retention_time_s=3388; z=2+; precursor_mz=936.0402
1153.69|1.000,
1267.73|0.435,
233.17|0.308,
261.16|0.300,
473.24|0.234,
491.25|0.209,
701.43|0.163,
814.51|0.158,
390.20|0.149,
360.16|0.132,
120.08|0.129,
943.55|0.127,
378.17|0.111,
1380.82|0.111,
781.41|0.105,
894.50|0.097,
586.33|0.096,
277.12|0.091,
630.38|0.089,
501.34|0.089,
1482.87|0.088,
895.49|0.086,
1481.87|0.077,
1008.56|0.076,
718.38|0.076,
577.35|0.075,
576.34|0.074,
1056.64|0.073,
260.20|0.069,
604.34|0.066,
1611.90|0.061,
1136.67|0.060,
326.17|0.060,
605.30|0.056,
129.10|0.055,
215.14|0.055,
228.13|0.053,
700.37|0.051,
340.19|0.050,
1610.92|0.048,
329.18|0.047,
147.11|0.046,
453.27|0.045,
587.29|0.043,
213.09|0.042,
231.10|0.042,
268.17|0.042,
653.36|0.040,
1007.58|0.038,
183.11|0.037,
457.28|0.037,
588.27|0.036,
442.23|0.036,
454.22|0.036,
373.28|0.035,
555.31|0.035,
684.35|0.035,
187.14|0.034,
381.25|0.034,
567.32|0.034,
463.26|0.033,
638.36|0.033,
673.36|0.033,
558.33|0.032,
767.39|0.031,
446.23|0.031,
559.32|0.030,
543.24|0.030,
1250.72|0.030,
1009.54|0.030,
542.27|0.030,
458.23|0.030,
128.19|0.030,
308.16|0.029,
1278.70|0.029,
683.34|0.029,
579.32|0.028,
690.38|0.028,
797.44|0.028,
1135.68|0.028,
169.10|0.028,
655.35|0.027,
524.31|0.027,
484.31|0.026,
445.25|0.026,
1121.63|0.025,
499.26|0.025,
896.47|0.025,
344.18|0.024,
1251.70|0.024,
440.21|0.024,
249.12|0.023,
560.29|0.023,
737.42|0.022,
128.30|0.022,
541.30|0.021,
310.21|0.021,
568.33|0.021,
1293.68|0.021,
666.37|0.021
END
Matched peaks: 147.11 = y1 +K, 260.20 = y2 +L, 373.28 = y3 +I, 501.34 = y4 +Q, 630.38 = y5 +E, 701.43 = y6 +A, 814.51 = y7 +I, 943.55 = y8 +E, 1056.64 = y9 +L, 1153.69 = y10 +P, 577.35 = y10^2, 1267.73 = y11 +N, 1380.82 = y12 +L, 1481.87 = y13 +T, 1610.92 = y14 +E, 261.16 = b2 +IF, 390.20 = b3 +E, 491.25 = b4 +T, 604.34 = b5 +L, 718.38 = b6 +N, 129.10 = y1-H2O, 484.31 = y4-NH3, 1135.68 = y10-H2O, 1136.67 = y10-NH3, 473.24 = b4-H2O, 586.33 = b5-H2O, 700.37 = b6-H2O, 233.17 = a2, 463.26 = a4, 576.34 = a5, 690.38 = a6, 187.14 = internal TL-CO, 213.09 = internal ET-H2O, 215.14 = internal TL, 228.13 = internal LN, 231.10 = internal ET, 249.12 = internal FE-CO, 277.12 = internal FE, 326.17 = internal ETL-H2O, 329.18 = internal TLN, 340.19 = internal PLE, 344.18 = internal ETL, 360.16 = internal FET-H2O, 378.17 = internal FET, 453.27 = internal PLEI, 524.31 = internal PLEIA, 653.36 = internal PLEIAE, 120.08 = immonium F, 1482.87 = y13 isotope
Sequence: IFETLNPLEIAEQILK
Probability correct: 99%
Close rivals: none
Elemental formula: C87H143N19O26
Theoretical neutral mass: 1870.0452 Da
Precursor error: +11.0 ppm
Share of listed intensity explained: 75%
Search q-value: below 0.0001
Protein match: Ribosome maturation protein SDO1 (MMP0250, Q6M0M0)
Precursor neutral mass: 1870.066 Da

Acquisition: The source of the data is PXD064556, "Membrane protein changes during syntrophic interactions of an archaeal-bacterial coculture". The study covers Nitratidesulfovibrio vulgaris str. Hildenborough and Methanococcus maripaludis S2. Sample details: material: whole cells; medium: CCMA medium, anaerobic, 37 °C; time: stationary phase. Proteolysis was carried out with trypsin. The peptide ions were fragmented by HCD; the mass spectrometer was Orbitrap Exploris 480.